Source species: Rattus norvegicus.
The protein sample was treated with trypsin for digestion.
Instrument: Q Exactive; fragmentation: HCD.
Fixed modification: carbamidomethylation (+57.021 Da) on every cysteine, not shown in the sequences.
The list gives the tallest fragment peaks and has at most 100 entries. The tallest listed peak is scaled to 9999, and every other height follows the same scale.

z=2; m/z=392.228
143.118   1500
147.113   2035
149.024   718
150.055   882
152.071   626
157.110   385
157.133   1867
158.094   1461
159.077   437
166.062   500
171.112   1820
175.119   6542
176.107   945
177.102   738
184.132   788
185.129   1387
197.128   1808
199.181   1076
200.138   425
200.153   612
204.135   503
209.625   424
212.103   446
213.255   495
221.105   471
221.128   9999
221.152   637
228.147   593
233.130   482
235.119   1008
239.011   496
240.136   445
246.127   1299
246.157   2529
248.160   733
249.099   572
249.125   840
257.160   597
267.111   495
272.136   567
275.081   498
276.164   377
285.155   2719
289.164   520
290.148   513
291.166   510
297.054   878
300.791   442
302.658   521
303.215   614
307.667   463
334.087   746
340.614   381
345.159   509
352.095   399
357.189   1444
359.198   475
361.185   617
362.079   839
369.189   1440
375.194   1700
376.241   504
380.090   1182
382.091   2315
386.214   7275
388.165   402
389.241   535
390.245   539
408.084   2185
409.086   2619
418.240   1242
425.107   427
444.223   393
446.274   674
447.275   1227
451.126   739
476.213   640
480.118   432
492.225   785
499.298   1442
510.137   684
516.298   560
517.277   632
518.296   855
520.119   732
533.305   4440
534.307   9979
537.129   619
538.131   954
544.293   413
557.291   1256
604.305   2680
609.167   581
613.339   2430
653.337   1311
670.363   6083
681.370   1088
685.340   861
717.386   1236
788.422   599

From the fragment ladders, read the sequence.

In neutral form, the 2+ precursor at m/z 392.228 has a mass of 782.441 Da.

With water plus a proton (19.018) as the starting point, the y ladder from the C-terminus reads:
y1 175.119: +156.101 = R
y2 289.164: +114.045 = N
y3 386.214: +97.050 = P
y4 499.298: +113.084 = L/I
y5 613.339: +114.041 = N
y6 670.363: +57.024 = G
MH+ exceeds the last y ion by 113.09, corresponding to L/I

Starting from a proton (1.007), the b series reads from the N-terminus:
b2 171.112: +170.105 = a gap that fits A + V, or G + L/I (order open)
b3 285.155: +114.043 = N

Record: peptide LGNLPNR, matched; mass 782.440 Da, calculated. Caveat: nothing in these steps tells L from I.

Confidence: 0.99
Peak identities:
a(2) 143.118
y(1)-NH3 158.094
b(2) 171.112
y(1) 175.119
a(3) 257.160
y(2)-NH3 272.136
b(3) 285.155
y(2) 289.164
y(3)-NH3 369.189
y(3) 386.214
y(4) 499.298
y(5) 613.339
y(6)-NH3 653.337
y(6) 670.363
Probably co-isolated: NCLALADDRK [z=3] - y(1) 147.113, b(2) 275.081, y(2) 303.215, b(3) 388.165, y(3) 418.240, y(5) 604.305, y(6) 717.386, y(7) 788.422